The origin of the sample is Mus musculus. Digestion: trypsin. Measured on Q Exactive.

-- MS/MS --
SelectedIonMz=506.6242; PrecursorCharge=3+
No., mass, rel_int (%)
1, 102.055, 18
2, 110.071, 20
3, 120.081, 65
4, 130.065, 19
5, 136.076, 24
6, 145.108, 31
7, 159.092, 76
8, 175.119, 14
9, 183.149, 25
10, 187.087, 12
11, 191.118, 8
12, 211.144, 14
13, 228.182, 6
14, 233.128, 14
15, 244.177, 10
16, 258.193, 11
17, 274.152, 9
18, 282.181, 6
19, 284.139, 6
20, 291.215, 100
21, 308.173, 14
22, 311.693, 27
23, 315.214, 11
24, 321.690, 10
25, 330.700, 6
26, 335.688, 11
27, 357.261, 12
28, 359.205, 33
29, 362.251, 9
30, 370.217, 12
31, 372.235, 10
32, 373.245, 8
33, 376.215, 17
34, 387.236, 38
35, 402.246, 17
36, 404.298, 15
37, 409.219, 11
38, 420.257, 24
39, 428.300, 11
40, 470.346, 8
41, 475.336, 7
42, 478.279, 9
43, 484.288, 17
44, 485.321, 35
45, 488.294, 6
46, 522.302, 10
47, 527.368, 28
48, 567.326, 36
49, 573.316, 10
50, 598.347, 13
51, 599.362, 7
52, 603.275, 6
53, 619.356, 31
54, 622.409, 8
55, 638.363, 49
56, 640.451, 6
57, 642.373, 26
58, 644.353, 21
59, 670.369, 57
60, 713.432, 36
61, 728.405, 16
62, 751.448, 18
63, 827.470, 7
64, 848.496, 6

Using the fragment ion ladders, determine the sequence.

The precursor's neutral mass is 1516.851 Da, given m/z 506.6242 and charge 3+.

y-ion series, C-terminus onward, starting at 19.018 (water plus a proton):
y1 291.215: +272.197 = K(+144.10)
y2 420.257: +129.042 = E
y3 567.326: +147.069 = F
y4 638.363: +71.037 = A
y5 751.448: +113.085 = L/I
y6 848.496: +97.048 = P
Mass difference, last y ion to MH+: 669.36 = an unread stretch

We read the b series from the N-terminus, starting from a proton (1.007):
b1 274.152: +273.145 = E with the terminal +144.10
b2 387.236: +113.084 = L/I
b3 484.288: +97.052 = P
b4 670.369: +186.081 = W

Peptide: [iTRAQ4plex]-ELPWPLAFEK[iTRAQ4plex] | calculated mass: 1516.853 Da. The ladders do not distinguish L from I.

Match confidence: secure, 99%
Labelled peaks:
291.215: y1+
159.092: imm(W)
120.081: imm(F)
670.369: b4+
638.363: y4+
387.236: b2+
567.326: y3+
145.108: cleaved tag
642.373: a4+
183.149: int. LP-CO
420.257: y2+
751.448: y5+
102.055: imm(E)
402.246: y2-H2O+
484.288: b3+
211.144: int. LP
274.152: b1+
284.139: int. PW
848.496: y6+
282.181: int. PLA